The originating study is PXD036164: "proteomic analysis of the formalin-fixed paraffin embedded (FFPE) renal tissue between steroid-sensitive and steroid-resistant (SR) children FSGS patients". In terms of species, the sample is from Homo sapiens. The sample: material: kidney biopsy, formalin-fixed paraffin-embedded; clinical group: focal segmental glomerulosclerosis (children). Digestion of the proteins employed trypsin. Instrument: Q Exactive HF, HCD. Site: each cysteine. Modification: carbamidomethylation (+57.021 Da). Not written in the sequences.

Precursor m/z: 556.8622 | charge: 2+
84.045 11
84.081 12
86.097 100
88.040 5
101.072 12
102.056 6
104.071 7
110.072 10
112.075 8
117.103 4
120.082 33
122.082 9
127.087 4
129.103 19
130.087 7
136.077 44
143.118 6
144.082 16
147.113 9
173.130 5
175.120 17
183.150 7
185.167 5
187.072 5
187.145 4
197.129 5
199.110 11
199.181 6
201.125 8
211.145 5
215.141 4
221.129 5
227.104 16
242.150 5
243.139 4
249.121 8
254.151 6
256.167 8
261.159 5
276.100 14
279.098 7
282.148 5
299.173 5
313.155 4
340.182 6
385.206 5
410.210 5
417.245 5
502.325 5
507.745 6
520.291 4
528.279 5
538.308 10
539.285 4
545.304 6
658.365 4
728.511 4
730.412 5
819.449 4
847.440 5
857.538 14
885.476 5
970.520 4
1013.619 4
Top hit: unassigned